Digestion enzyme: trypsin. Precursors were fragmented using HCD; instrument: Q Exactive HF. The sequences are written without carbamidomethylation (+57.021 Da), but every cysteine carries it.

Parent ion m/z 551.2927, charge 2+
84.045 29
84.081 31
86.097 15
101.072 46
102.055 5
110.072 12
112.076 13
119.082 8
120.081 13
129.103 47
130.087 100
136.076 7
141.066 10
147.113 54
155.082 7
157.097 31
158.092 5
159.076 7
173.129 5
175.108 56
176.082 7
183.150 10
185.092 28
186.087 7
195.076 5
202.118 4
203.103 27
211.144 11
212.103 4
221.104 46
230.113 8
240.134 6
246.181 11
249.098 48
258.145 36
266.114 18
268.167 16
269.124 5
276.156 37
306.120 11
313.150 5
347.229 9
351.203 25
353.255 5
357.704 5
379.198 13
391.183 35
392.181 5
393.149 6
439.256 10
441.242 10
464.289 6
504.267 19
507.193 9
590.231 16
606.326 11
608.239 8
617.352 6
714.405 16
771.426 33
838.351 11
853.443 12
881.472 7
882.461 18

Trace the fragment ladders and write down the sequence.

Precursor neutral mass is 1100.571 Da (m/z 551.2927, charge state 2+).

y ladder from the C-terminus, baseline water + proton = 19.018:
y1 147.113: +128.095 = K
y2 276.156: +129.043 = E
y3 391.183: +115.027 = D
y4 504.267: +113.084 = L/I
y5 617.352: +113.085 = L/I
y6 714.405: +97.053 = P
y7 771.426: +57.021 = G
The last y ion falls 330.15 short of MH+, which corresponds to residues left unassigned

That gives [330.15]GPLLDEK; these steps do not settle the rest. Each L may be isoleucine.

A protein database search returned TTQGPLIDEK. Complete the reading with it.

330.15: TTQ, 330.154 by calculation
Its calculated mass is 1100.571 Da, and the precursor gives 1100.571.

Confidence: very strong
Peak assignments:
y1-NH3+: 130.087
a2+: 175.108
y1+: 147.113
y1-H2O+: 129.103
imm(Q): 101.072
y2+: 276.156
y2-H2O+: 258.145
y3+: 391.183
y7+: 771.426
imm(K-NH3): 84.081
imm(E-H2O): 84.045
b2-H2O+: 185.092
b2+: 203.103
y4+: 504.267
y8-NH3+: 882.461
y6+: 714.405
internal GPL: 268.167
imm(L/I): 86.097
internal PL: 211.144
internal PL-CO: 183.150
y8-H2O++: 441.242
internal PLID: 439.256
internal TQ: 230.113
internal GP: 155.082
internal QG: 186.087
y8-H2O+: 881.472
y5+: 617.352
internal QG-CO: 158.092
b3-H2O+: 313.150
y6++: 357.704
imm(E): 102.055
internal TQ-H2O: 212.103
internal TQ-CO: 202.118